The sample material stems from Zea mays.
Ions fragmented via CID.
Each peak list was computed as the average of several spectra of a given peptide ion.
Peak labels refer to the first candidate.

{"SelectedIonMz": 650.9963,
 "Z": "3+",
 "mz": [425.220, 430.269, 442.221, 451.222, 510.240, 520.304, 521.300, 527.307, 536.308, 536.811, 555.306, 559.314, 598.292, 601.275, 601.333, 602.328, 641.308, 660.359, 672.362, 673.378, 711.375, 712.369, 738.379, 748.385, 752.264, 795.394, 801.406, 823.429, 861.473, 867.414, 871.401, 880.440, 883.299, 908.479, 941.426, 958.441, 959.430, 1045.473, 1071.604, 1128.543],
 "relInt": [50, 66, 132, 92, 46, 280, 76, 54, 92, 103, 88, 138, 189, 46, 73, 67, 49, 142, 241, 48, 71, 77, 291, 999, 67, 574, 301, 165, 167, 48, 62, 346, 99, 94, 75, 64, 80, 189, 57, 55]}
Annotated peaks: y4 (430.269); y5 (559.314); y6 (660.359); y7 (823.429); y8 (880.440); b4 (451.222); b5 (598.292); b6 (711.375); b7 (871.401); b8 (958.441); b10 (1128.543)
Top candidate: DHVVFLC[+57.0215]SLGYTEAAIR
Confidence in the match: confident
Modified residues: carbamidomethylation on C7 | Molecular formula: C87H135N23O26S | Calculated monoisotopic mass: 1949.9669 Da | Explained intensity: 23% | Bond coverage: 10 of 16